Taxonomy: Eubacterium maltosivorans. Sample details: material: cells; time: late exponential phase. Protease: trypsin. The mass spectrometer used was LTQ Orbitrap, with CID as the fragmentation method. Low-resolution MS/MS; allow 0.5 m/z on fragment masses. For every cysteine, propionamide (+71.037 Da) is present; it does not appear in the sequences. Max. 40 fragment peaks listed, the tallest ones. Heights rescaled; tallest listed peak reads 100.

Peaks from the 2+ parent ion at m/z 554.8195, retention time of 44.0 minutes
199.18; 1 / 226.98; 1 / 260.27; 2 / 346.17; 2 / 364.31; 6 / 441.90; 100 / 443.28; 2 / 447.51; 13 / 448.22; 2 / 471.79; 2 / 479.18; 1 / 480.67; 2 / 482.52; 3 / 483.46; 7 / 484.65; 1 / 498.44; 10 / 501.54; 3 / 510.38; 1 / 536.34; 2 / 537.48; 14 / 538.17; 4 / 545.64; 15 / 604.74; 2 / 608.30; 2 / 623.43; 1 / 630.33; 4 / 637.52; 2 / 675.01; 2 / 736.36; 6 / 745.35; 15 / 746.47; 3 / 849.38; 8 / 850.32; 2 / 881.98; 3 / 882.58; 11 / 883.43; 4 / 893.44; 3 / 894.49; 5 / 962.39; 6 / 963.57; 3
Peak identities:
441.90 y8++
545.64 p-H2O++
745.35 y7
882.58 y8
498.44 y9++
849.38 b8
962.39 b9
736.36 b7
883.43 y8 M+1
630.33 y6
746.47 y7 M+1
963.57 b9 M+1
608.30 b5
346.17 b3-H2O
260.27 y2
850.32 b8 M+1
199.18 a2
Peptide candidates:
1. LLHDEGAILK [firm]
Mods: none | Bonds covered: 8 of 9 | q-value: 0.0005 | Source protein: Glu/Leu/Phe/Val dehydrogenase (CPZ25_019405, A0A4P9CF56) | Position in protein: 188-197 | Precursor neutral mass: 1107.624 Da